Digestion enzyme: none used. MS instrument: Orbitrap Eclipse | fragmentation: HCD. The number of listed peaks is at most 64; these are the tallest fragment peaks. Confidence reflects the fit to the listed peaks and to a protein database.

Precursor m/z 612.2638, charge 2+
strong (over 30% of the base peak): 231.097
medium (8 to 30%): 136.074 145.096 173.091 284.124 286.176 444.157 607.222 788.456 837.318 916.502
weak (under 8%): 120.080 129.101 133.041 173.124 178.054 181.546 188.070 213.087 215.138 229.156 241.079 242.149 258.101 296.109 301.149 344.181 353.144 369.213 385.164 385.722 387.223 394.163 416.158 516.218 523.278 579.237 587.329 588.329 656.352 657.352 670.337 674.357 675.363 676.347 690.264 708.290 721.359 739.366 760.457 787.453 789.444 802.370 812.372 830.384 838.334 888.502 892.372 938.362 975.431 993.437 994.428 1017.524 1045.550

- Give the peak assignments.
  231.10 -> y2+ +PD | 394.16 -> y3+ +Y | 837.32 -> y7+ | 938.36 -> y8+ +T | 173.09 -> b2+ +TA | 286.18 -> b3+ +L | 387.22 -> b4+ +T | 670.34 -> b7+ +PDA | 830.38 -> b8+ +C(cam) | 993.44 -> b9+ +Y | 213.09 -> y2-H2O+ | 607.22 -> y5-H2O+ | 369.21 -> b4-H2O+ | 812.37 -> b8-H2O+ | 975.43 -> b9-H2O+ | 145.10 -> a2+ | 215.14 -> int(LT) | 284.12 -> int(PDA) | 444.16 -> int(PDAC(cam)) | 136.07 -> imm. Y

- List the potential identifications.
  - TALTPDAC(cam)YPD [99%]

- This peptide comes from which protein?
  Immunoglobulin J chain (JCHAIN, P01591), residues 149 to 159.